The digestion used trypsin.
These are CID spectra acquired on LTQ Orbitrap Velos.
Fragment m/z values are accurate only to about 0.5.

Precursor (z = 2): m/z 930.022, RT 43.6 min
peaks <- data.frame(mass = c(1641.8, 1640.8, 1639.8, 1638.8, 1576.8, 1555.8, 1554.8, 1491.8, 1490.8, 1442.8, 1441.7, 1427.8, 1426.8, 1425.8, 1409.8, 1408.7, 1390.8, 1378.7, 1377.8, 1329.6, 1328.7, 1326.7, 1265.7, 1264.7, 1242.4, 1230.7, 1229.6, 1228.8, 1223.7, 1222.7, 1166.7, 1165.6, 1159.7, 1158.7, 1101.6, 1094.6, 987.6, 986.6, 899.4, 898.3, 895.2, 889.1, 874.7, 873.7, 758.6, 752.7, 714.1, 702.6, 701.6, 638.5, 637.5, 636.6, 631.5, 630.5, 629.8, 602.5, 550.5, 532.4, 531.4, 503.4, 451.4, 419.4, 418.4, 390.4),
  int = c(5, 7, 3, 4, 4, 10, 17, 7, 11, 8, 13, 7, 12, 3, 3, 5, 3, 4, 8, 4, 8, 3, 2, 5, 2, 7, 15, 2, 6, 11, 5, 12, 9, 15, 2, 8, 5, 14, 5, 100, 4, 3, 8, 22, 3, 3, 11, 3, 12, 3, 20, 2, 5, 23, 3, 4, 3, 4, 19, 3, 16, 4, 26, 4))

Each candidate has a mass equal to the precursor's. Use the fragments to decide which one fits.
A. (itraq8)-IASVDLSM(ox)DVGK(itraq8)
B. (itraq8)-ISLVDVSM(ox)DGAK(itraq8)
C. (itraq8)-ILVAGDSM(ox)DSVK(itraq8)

It's C: (itraq8)-ILVAGDSM(ox)DSVK(itraq8).

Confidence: very strong, 99%
Ion assignments: 451.4 y1, 550.5 y2, 637.5 y3, 986.6 y6, 1101.6 y7, 1158.7 y8, 1229.6 y9, 1328.7 y10, 1441.7 y11, 418.4 b1, 531.4 b2, 630.5 b3, 701.6 b4, 758.6 b5, 873.7 b6, 1222.7 b9, 1408.7 b11, 1390.8 b11-H2O, 390.4 a1, 503.4 a2, 602.5 a3, 419.4 b1 13C, 631.5 b3 13C, 638.5 y3 13C, 702.6 b4 13C, 874.7 b6 13C, 987.6 y6 13C, 1159.7 y8 13C, 1223.7 b9 13C, 1230.7 y9 13C, 1329.6 y10 13C, 1409.8 b11 13C, 1442.8 y11 13C